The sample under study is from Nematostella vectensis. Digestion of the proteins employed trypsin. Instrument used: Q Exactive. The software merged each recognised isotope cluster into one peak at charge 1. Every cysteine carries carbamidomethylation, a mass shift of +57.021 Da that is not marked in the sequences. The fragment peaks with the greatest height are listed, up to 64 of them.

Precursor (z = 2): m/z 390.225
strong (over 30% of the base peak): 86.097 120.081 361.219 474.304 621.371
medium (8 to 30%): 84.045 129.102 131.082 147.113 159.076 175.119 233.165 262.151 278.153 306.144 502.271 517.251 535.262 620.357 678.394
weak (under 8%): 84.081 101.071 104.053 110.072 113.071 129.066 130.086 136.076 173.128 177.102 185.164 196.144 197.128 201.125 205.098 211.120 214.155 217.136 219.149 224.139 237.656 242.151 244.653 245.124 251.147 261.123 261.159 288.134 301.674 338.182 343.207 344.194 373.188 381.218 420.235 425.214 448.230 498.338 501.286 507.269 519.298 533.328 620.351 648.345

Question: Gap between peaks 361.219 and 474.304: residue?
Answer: Subtraction gives 113.085, which matches the residue mass of leucine or isoleucine (L/I) (113.084).

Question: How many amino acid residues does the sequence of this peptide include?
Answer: A total of 7 residues.

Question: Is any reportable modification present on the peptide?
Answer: Negative.

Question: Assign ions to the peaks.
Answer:
- 175.119: y1 +R
- 262.151: y2 +S
- 361.219: y3 +V
- 474.304: y4 +I
- 237.656: y4^2
- 621.371: y5 +F
- 678.394: y6 +G
- 159.076: b2 +TG
- 306.144: b3 +F
- 245.124: y2-NH3
- 343.207: y3-H2O
- 344.194: y3-NH3
- 288.134: b3-H2O
- 131.082: a2
- 278.153: a3
- 381.218: prec-H2O^2
- 177.102: int. GF-CO
- 205.098: int. GF
- 233.165: int. FI-CO
- 261.159: int. FI
- 86.097: Imm-L/I
- 120.081: Imm-F

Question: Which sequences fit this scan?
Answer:
#1 TGFIVSR (confident)

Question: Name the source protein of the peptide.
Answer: Orn/DAP/Arg decarboxylase 2 N-terminal domain-containing protein (NEMVEDRAFT_v1g237274, A7SHW6), residues 297 to 303.

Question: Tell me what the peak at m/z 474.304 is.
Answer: Assignment for m/z 474.304: y4, i.e. the last 4 residues (IVSR), charge 1+.

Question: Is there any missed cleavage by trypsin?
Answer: None were missed.

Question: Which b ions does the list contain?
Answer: b2 and b3.